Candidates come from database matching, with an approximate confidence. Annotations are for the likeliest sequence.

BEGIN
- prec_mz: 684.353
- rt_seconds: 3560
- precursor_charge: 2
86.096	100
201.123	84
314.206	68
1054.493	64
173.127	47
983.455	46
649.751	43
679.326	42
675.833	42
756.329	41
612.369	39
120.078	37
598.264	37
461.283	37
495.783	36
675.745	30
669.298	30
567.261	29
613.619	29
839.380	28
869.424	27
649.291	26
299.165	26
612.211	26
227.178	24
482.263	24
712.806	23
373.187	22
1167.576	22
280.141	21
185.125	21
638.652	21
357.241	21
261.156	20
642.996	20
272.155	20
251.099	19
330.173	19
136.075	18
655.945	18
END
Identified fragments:
y5 598.264
y6 +A 669.298
y7 +S 756.329
y9 +NL 983.455
y10 +A 1054.493
y11 +I 1167.576
b2 +SL 201.123
b3 +I 314.206
b6 +ANL 612.369
b5-17 482.263
a2 173.127
precursor-17^2+ 675.833
imm(L/I) 86.096
imm(Y) 136.075
Putative peptide: SLIANLSAANCYK
Probability: 0.99
Mods: none | Backbone bonds with an ion: 6 of 12 | Source protein: Adenosine kinase (L484_013051, W9SI26) | Residues: 130-142 | Neutral mass: 1366.691 Da | Residues the ladder does not order: S1-L2, N5-L6, A9-K13

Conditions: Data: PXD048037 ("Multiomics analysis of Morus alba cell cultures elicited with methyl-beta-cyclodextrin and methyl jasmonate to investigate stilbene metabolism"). Sample from Morus alba. The sample: material: suspension culture cells; extract: total protein, phenol extraction, tryptic digest; time: 24 h. Digest: trypsin. Setup: 6550 iFunnel Q-TOF LC/MS, CID.